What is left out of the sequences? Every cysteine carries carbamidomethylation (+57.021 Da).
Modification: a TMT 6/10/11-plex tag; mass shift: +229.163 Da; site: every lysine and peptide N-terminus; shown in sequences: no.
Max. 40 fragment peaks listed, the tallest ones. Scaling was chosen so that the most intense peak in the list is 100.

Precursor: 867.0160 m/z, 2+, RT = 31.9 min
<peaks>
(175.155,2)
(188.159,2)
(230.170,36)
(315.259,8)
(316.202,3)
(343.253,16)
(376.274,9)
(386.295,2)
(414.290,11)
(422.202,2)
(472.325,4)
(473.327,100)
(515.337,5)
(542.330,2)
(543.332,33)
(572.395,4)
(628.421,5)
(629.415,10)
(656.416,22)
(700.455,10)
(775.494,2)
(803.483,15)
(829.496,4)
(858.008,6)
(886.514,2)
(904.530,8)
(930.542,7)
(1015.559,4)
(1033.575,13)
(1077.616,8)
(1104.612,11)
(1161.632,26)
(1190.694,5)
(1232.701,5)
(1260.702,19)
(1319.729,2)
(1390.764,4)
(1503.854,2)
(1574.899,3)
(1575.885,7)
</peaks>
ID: LAEIFTEAGVPK - 0.99
Molecular formula: C75[13C]8H135N15[15N]2O22; Monoisotopic mass: 1732.0177 Da; Matched intensity: 94%; From protein: Aldehyde dehydrogenase 9 family member A1 (ALDH9A1, A0A8V0Y9P9); Species: Gallus gallus; Measured neutral mass: 1732.017 Da; Residues the ladder does not order: none
Ions assigned:
* 230.170 = cleaved tag
* 315.259 = a(1)
* 343.253 = b(1)
* 376.274 = y(1)
* 386.295 = a(2)
* 414.290 = b(2)
* 473.327 = y(2)
* 515.337 = a(3)
* 543.332 = b(3)
* 572.395 = y(3)
* 628.421 = a(4)
* 629.415 = y(4)
* 656.416 = b(4)
* 700.455 = y(5)
* 775.494 = a(5)
* 803.483 = b(5)
* 829.496 = y(6)
* 858.008 = precursor-H2O++
* 886.514 = b(6)-H2O
* 904.530 = b(6)
* 930.542 = y(7)
* 1015.559 = b(7)-H2O
* 1033.575 = b(7)
* 1077.616 = y(8)
* 1104.612 = b(8)
* 1161.632 = b(9)
* 1190.694 = y(9)
* 1232.701 = a(10)
* 1260.702 = b(10)
* 1319.729 = y(10)
* 1390.764 = y(11)

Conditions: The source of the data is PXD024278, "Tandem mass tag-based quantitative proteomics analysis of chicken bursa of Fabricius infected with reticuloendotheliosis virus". Material from Gallus gallus was analysed. The proteins were cleaved with trypsin. Instrument used: Q Exactive Plus. Fragmentation used: HCD.